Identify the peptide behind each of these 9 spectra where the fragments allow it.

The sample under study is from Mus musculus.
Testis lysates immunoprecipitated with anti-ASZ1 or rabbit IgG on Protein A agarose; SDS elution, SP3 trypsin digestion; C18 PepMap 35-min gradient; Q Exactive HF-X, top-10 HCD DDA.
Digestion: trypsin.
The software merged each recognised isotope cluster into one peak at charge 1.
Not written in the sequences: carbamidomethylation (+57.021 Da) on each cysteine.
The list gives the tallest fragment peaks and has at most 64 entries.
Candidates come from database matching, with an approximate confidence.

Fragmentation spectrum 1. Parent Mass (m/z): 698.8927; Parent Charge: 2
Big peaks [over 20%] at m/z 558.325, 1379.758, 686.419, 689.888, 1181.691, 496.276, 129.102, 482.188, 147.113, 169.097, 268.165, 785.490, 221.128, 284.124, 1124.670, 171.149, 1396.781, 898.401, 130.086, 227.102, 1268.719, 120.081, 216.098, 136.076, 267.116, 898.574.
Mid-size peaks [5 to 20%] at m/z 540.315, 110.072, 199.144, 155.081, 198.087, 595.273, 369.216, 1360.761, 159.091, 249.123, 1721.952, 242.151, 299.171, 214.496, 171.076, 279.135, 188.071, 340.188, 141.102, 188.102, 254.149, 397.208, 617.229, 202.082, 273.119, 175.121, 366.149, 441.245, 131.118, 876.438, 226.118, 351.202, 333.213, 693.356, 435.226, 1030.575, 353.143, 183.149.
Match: QSGPELVKPGASVK
Reliability: confident, 99%
Error: -1.0 ppm
Cleavages seen: 9 of 13
Neutral mass: 1395.771 Da
Fragment matches: 129.10 = y1-H2O, 130.09 = y1-NH3, 147.11 = y1, 155.08 = int GP, 188.10 = a2, 198.09 = b2-H2O, 216.10 = b2, 226.12 = int PGA, 227.10 = int PE, 273.12 = b3, 284.12 = int GPE, 333.21 = y3, 340.19 = int PEL, 353.14 = b4-NH3, 397.21 = int GPEL, 482.19 = b5-NH3, 540.32 = y6-H2O, 558.33 = y6, 595.27 = b6-NH3, 686.42 = y7, 689.89 = p-H2O++, 693.36 = b7-H2O, 785.49 = y8, 898.57 = y9, 1124.67 = y11, 1181.69 = y12, 1268.72 = y13, 1396.78 = p

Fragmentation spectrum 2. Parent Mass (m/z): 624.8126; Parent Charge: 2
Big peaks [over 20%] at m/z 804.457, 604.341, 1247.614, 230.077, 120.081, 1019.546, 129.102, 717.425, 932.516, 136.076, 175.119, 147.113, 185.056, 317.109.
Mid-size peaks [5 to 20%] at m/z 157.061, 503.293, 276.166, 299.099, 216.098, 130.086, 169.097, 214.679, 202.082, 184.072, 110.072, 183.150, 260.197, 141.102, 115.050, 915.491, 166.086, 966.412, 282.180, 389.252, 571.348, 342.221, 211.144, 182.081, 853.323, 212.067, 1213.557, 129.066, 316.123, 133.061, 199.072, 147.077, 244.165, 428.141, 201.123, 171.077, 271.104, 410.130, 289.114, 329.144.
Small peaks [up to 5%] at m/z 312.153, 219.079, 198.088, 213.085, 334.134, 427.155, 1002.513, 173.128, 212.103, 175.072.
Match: N[+0.9840]NSQSITNITR
Reliability: possible, 60%
Could also be: NN[+0.9840]SQSITNITR [possible, 40%]
Neutral mass: 1247.611 Da
Fragment matches (first sequence): 173.13 = int SI-CO, 175.12 = y1, 198.09 = int SQ-H2O, 201.12 = int SI, 202.08 = a2, 212.07 = b2-H2O, 216.10 = int SQ, 230.08 = b2, 276.17 = y2, 289.11 = a3, 299.10 = b3-H2O, 317.11 = b3, 389.25 = y3, 427.16 = b4-H2O, 428.14 = b4-NH3, 503.29 = y4, 604.34 = y5, 717.43 = y6, 804.46 = y7, 915.49 = y8-NH3, 932.52 = y8, 1002.51 = y9-NH3, 1019.55 = y9

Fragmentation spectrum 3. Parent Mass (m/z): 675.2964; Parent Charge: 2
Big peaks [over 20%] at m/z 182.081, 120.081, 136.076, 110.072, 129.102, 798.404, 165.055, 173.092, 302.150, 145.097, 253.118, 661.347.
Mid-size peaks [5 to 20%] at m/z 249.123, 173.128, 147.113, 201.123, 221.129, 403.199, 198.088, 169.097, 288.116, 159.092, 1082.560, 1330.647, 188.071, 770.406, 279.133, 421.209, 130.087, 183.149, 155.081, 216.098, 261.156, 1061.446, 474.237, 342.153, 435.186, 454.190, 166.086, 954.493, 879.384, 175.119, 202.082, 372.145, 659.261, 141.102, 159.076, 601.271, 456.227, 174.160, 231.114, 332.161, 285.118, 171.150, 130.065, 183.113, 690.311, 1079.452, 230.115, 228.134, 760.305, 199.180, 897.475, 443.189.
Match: ATFTADTSSNTAY
Reliability: probable, 90%
Error: -0.0 ppm
Cleavages seen: 4 of 12
Neutral mass: 1348.578 Da
Fragment matches: 120.08 = immonium F, 136.08 = immonium Y, 145.10 = a2, 155.08 = b2-H2O, 173.09 = b2, 182.08 = y1, 253.12 = y2, 302.15 = b3-H2O, 403.20 = b4-H2O, 421.21 = b4, 435.19 = int FTAD, 474.24 = b5-H2O, 690.31 = b7-H2O, 1079.45 = b11-H2O

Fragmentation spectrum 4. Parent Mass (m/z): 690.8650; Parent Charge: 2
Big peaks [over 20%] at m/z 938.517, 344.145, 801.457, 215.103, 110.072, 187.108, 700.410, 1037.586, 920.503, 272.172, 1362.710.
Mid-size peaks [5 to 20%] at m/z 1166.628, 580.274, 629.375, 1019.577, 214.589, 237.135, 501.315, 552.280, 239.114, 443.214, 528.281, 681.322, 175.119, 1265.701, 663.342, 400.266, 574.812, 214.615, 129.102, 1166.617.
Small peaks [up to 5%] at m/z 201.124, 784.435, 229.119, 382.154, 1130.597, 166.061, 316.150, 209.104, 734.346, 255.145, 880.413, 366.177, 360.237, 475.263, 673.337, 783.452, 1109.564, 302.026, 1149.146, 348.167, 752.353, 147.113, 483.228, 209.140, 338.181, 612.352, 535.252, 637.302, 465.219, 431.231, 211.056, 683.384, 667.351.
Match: DVEVHTAQTKPR
Reliability: confident, 99%
Error: -0.2 ppm
Cleavages seen: 11 of 11
Neutral mass: 1379.715 Da
Fragment matches: 110.07 = immonium H, 175.12 = y1, 187.11 = a2, 201.12 = int VE-CO, 209.14 = int VH-CO, 215.10 = b2, 229.12 = int VE, 237.14 = int VH, 239.11 = int HT, 255.15 = y2-NH3, 272.17 = y2, 316.15 = a3, 338.18 = int VHT, 344.15 = b3, 348.17 = int EVH-H2O, 366.18 = int EVH, 400.27 = y3, 443.21 = b4, 501.32 = y4, 552.28 = a5, 574.81 = y10-H2O++, 580.27 = b5, 612.35 = y5-NH3, 629.38 = y5, 681.32 = b6, 683.38 = y6-NH3, 700.41 = y6, 734.35 = b7-H2O, 752.35 = b7, 783.45 = y7-H2O, 784.44 = y7-NH3, 801.46 = y7, 880.41 = b8, 920.50 = y8-H2O, 938.52 = y8, 1019.58 = y9-H2O, 1037.59 = y9, 1109.56 = b10, 1166.63 = y10, 1265.70 = y11

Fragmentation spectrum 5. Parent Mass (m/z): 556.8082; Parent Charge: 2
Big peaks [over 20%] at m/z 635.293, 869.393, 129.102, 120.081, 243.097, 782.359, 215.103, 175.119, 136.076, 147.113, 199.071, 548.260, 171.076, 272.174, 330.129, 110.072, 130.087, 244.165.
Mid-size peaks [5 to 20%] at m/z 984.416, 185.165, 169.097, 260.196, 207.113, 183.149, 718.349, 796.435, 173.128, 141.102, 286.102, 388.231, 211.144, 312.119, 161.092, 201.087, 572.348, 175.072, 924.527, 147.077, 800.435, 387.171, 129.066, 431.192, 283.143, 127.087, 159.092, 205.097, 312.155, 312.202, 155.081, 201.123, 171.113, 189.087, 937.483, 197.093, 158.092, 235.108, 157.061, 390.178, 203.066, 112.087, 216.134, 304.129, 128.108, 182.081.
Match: TSKNQFFLK
Reliability: confident, 98%
Error: -0.7 ppm
Cleavages seen: 4 of 8
Neutral mass: 1111.602 Da
Fragment matches: 120.08 = immonium F, 129.10 = y1-H2O, 130.09 = y1-NH3, 147.11 = y1, 161.09 = a2, 171.08 = b2-H2O, 189.09 = b2, 207.11 = b4-H2O++, 260.20 = y2, 796.44 = y6, 924.53 = y7

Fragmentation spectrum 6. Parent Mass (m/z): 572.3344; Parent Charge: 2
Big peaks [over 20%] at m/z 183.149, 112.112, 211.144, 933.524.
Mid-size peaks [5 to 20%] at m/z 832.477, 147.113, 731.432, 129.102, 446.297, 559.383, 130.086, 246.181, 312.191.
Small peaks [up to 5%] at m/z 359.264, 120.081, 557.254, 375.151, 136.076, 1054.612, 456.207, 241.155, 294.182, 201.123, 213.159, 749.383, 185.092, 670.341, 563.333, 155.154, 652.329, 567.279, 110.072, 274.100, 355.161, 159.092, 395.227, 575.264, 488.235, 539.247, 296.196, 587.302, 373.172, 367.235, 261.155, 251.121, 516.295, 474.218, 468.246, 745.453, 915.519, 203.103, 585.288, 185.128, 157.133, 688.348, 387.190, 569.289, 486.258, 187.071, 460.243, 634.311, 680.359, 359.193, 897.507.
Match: [+26.0157]-ALTTGDISLVK
Reliability: likely, 75%
Neutral mass: 1142.654 Da
Fragment matches: 129.10 = y1-H2O, 130.09 = y1-NH3, 147.11 = y1, 183.15 = a2, 185.09 = int TT-H2O, 201.12 = int IS, 203.10 = int TT, 211.14 = b2, 213.16 = int LV, 246.18 = y2, 294.18 = b3-H2O, 312.19 = b3, 359.26 = y3, 373.17 = int GDIS, 375.15 = int TTGD, 387.19 = int TGDI, 395.23 = b4-H2O, 446.30 = y4, 559.38 = y5, 563.33 = p-H2O++, 567.28 = b6-H2O, 585.29 = b6, 680.36 = b7-H2O, 731.43 = y7, 832.48 = y8, 915.52 = y9-H2O, 933.52 = y9

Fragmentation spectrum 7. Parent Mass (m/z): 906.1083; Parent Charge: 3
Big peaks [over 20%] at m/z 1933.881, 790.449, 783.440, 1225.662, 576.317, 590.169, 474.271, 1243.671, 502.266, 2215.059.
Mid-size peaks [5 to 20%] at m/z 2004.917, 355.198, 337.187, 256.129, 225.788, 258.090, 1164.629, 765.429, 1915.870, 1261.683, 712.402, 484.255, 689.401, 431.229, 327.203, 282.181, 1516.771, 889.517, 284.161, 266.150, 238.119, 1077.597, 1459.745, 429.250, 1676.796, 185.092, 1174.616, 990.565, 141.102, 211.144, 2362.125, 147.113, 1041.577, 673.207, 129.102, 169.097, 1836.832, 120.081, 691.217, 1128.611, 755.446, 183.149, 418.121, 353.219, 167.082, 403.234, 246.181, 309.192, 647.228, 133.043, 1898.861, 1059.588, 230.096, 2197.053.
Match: APSVFPLAPCCGD[-18.0106]TPSSTVTLGCLVK
Reliability: possible, 50%
Could also be: APSVFPLAPCCGDT[-18.0106]PSSTVTLGCLVK [unlikely, 25%]; APSVFPLAPCCGDTPS[-18.0106]STVTLGCLVK [unlikely, 5%]
Neutral mass: 2715.303 Da
Fragment matches (first sequence): 120.08 = immonium F, 129.10 = y1-H2O, 133.04 = immonium C(cam), 141.10 = a2, 147.11 = y1, 167.08 = int PS-H2O, 169.10 = b2, 183.15 = int PL-CO, 185.09 = int PS, 211.14 = int PL, 230.10 = int PC-CO, 238.12 = b3-H2O, 246.18 = y2, 256.13 = b3, 258.09 = int PC, 266.15 = int PSV-H2O, 282.18 = int PLA, 284.16 = int PSV, 327.20 = a4, 337.19 = b4-H2O, 355.20 = b4, 418.12 = int PCC, 429.25 = int FPLA, 431.23 = int PSVF, 474.27 = a5, 484.26 = b5-H2O, 502.27 = b5, 576.32 = y5, 673.21 = int PCCGD[-18.0106]T, 689.40 = y6, 712.40 = b7, 755.45 = a8, 765.43 = b8-H2O, 783.44 = b8, 790.45 = y7, 889.52 = y8, 990.57 = y9, 1059.59 = y10-H2O, 1077.60 = y10, 1164.63 = y11, 1243.67 = y12-H2O, 1261.68 = y12, 1459.75 = y14, 1516.77 = y15, 1676.80 = y16, 1836.83 = y17, 1915.87 = y18-H2O, 1933.88 = y18, 2004.92 = y19, 2197.05 = y21-H2O, 2215.06 = y21, 2362.13 = y22

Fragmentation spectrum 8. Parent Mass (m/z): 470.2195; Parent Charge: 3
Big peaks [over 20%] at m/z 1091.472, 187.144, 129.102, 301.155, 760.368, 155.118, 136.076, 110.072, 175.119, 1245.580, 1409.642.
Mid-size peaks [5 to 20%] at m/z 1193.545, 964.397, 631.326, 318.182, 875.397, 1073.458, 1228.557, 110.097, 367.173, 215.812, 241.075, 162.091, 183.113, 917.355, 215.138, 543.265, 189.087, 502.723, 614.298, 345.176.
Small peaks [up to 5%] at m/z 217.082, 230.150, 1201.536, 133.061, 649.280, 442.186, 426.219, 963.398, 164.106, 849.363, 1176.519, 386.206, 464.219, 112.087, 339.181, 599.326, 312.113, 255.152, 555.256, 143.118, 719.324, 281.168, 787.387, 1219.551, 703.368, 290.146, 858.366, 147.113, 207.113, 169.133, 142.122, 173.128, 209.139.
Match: [+26.0157]-YKSEDEANRDR
Reliability: likely, 75%
Neutral mass: 1407.637 Da
Fragment matches: 112.09 = immonium R-NH3, 136.08 = immonium Y, 162.09 = a1, 175.12 = y1, 189.09 = int SE-CO, 217.08 = int SE, 290.15 = y2, 301.16 = b2-NH3, 318.18 = b2, 345.18 = int KSE, 464.22 = p-H2O+++, 502.72 = y8++, 543.27 = y4-NH3, 614.30 = y5-NH3, 631.33 = y5, 649.28 = b5, 760.37 = y6, 849.36 = b7, 858.37 = y7-NH3, 875.40 = y7, 963.40 = b8, 1073.46 = y9-H2O, 1091.47 = y9

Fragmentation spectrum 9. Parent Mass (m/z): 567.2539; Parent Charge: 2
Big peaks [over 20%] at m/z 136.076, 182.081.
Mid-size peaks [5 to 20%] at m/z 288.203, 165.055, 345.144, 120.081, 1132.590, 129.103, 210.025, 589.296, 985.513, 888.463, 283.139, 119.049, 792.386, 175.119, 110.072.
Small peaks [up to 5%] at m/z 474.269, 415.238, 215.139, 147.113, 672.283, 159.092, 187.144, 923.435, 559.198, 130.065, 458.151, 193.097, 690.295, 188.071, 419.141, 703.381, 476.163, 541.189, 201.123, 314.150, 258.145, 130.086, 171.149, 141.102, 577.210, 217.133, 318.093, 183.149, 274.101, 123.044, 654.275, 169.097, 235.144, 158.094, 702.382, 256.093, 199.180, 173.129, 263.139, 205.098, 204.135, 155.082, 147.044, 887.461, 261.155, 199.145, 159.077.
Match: LTSDDSAVYY
Reliability: likely, 70%
Neutral mass: 1132.493 Da
Fragment matches: 136.08 = immonium Y, 182.08 = y1, 187.14 = a2, 215.14 = b2, 256.09 = int DSA-H2O, 258.15 = int SAV, 274.10 = int DSA, 318.09 = int SDD, 345.14 = y2, 419.14 = int TSDD, 672.28 = b7-H2O, 690.30 = b7